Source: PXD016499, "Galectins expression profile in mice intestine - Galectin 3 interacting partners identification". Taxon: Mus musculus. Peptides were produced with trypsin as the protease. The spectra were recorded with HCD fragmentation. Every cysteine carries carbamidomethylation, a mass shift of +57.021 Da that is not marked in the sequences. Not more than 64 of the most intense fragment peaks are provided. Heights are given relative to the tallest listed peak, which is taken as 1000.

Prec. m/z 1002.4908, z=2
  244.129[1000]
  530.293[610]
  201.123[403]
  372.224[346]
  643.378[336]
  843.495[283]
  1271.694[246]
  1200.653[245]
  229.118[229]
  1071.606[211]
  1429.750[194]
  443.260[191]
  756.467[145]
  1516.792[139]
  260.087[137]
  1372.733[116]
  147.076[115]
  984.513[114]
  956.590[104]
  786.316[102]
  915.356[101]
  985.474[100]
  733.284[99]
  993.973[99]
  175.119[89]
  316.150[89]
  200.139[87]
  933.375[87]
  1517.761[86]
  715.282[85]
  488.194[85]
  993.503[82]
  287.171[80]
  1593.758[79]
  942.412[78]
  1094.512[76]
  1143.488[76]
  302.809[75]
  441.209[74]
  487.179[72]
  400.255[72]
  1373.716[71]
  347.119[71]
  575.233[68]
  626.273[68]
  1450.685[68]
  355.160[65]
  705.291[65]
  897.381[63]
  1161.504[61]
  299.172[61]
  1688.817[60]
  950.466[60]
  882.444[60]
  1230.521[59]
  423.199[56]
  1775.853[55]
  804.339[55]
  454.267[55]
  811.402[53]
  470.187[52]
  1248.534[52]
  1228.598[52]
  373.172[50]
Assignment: DLSGDSGTAEDLSLLSAKPQ, probability 99%
PTMs: none | Share of listed intensity explained: 80% | Bond coverage: 18 of 19 | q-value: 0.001 | Protein match: Opioid growth factor receptor (Ogfr, Q99PG2) | Residues: 325-344
Explained peaks:
  244.129[1000] y2+
  530.293[610] y5+
  201.123[403] a2+
  372.224[346] y3+
  643.378[336] y6+
  843.495[283] y8+
  1271.694[246] y12+
  1200.653[245] y11+
  229.118[229] b2+
  1071.606[211] y10+
  1429.750[194] y14+
  443.260[191] y4+
  756.467[145] y7+
  1516.792[139] y15+
  260.087[137] int SGD
  1372.733[116] y13+
  147.076[115] y1+
  984.513[114] unassigned
  956.590[104] y9+
  786.316[102] b9-H2O+
  915.356[101] b10-H2O+
  985.474[100] unassigned
  733.284[99] unassigned
  993.973[99] parent-NH3++
  175.119[89] unassigned
  316.150[89] b3+
  200.139[87] int AK
  933.375[87] b10+
  1517.761[86] unassigned
  715.282[85] b8-H2O+
  488.194[85] b5+
  993.503[82] parent-H2O++
  287.171[80] int SAK
  1593.758[79] unassigned
  942.412[78] unassigned
  1094.512[76] unassigned
  1143.488[76] b12-H2O+
  302.809[75] unassigned
  441.209[74] unassigned
  487.179[72] unassigned
  400.255[72] int LSAK
  1373.716[71] unassigned
  347.119[71] int SGDS
  575.233[68] b6+
  626.273[68] unassigned
  1450.685[68] unassigned
  355.160[65] b4-H2O+
  705.291[65] unassigned
  897.381[63] unassigned
  1161.504[61] b12+
  299.172[61] unassigned
  1688.817[60] y17+
  950.466[60] unassigned
  882.444[60] unassigned
  1230.521[59] b13-H2O+
  423.199[56] unassigned
  1775.853[55] y18+
  804.339[55] b9+
  454.267[55] unassigned
  811.402[53] unassigned
  470.187[52] b5-H2O+
  1248.534[52] b13+
  1228.598[52] unassigned
  373.172[50] b4+